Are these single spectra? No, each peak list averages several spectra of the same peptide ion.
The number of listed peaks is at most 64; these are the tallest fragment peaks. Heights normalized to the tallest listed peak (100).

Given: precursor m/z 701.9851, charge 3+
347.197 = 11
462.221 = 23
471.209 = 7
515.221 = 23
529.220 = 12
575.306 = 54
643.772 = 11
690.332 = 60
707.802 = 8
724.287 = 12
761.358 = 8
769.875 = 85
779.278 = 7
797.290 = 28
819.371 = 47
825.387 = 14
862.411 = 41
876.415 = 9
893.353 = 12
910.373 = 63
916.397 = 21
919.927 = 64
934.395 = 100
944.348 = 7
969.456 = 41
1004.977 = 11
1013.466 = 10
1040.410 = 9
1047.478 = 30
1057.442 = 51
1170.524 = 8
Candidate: WDGHWDIFLDEDLDTAR, probability 0.99
Molecular formula: C95H130N24O31
Backbone bonds with an ion: 9 of 16
Explained peaks: y8 = 934.40 | b7 = 910.37 | y6 = 690.33 | y5 = 575.31 | b8 = 1057.44 | y7 = 819.37 | y9 = 1047.48 | b6 = 797.29 | y4 = 462.22 | y8-H2O = 916.40 | b8 2+ = 529.22 | y3 = 347.20 | b11 2+ = 707.80 | b9 = 1170.52 | b6-H2O = 779.28

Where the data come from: The material is from Zea mays. The technique used to fragment the peptides was CID.